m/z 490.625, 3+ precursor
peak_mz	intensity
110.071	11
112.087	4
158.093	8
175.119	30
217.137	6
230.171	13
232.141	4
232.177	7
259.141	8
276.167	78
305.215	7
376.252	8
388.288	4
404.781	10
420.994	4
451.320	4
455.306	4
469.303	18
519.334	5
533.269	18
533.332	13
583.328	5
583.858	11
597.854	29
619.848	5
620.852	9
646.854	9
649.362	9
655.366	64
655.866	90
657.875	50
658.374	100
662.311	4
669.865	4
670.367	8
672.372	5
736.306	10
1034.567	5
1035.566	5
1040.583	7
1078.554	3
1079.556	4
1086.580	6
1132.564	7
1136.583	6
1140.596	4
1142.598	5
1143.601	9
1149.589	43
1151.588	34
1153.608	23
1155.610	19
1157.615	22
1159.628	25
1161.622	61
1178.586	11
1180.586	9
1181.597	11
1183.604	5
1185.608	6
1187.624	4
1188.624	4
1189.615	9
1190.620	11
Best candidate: [TMTpro]-AK[TMTpro]EQETR
Probability correct: 0.98
Molecular formula: C50[13C]14H110N14[15N]4O20
Theoretical neutral mass: 1468.8495 Da
Matched intensity: 23%
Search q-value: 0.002
Source protein: Titin (Ttn, A2ASS6)
Position in protein: 531-537
Species: Mus musculus
Measured neutral mass: 1468.853 Da
Fragment assignments:
mz,ion
175.119,y1 +R
276.167,y2 +T
533.269,y4 +QE
662.311,y5 +E
376.252,b1 +[TMTpro]-A
404.781,b2++ +K[TMTpro]
469.303,b3++ +E
533.332,b4++ +Q
597.854,b5++ +E
158.093,y1-NH3
259.141,y2-NH3
112.087,R-NH3 immonium
305.215,intact tag

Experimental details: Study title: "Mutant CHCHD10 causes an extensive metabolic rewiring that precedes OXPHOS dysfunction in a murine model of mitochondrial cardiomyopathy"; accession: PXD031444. The sample was prepared from Mus musculus. The sample: material: heart. Enzyme used for proteolysis: trypsin. The fragmentation method was HCD, and the measurements were made on Orbitrap Fusion Lumos.